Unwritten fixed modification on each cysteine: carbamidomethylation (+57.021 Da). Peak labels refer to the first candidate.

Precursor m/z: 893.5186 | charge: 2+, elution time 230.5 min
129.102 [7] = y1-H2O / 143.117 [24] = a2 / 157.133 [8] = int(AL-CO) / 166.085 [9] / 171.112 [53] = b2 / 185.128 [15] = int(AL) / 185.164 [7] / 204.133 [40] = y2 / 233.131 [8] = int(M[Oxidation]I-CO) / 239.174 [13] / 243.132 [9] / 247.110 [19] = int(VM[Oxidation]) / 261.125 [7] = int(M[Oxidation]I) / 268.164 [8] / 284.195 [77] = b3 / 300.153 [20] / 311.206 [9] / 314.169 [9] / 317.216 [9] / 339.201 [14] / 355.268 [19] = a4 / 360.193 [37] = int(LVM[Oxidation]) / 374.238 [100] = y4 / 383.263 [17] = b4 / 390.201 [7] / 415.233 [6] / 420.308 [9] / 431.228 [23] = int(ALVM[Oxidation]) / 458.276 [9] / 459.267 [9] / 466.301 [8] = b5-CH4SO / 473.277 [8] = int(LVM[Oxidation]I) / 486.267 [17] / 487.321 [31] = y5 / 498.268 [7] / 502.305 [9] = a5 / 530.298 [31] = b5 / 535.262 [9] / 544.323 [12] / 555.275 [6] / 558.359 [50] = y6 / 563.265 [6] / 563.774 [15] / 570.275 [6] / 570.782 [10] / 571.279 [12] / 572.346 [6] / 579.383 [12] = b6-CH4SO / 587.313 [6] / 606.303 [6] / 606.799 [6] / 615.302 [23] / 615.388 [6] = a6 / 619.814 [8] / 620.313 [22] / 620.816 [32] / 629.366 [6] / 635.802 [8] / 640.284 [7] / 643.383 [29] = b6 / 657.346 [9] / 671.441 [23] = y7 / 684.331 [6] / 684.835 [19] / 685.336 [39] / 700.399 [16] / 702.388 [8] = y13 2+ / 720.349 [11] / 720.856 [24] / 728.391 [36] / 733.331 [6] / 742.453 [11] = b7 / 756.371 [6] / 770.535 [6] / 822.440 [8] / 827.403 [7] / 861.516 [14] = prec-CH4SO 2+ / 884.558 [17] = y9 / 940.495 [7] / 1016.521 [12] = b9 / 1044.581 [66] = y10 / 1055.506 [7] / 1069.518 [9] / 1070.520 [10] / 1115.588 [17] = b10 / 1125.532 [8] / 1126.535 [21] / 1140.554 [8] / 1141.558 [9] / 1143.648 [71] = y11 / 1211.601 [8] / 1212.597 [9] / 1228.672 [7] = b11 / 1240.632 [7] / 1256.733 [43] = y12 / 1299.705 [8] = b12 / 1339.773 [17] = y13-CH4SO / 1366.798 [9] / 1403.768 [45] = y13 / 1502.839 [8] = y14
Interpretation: VALVM[Oxidation]IVCNVIAIAVGK
Certainty: 99%
Other contenders: none in contention
Calculated mass: 1785.0256 Da | Mass error: -1.7 ppm | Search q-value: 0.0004 | Observed mass: 1785.023 Da

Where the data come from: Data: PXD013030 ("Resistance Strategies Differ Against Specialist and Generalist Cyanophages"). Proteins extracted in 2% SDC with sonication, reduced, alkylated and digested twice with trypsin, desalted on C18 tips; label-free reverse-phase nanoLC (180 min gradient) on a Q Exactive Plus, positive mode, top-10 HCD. The sample: organism: Synechococcus; treatment: cyanophage infection. Proteolysis was carried out with trypsin. Peptide fragmentation: HCD.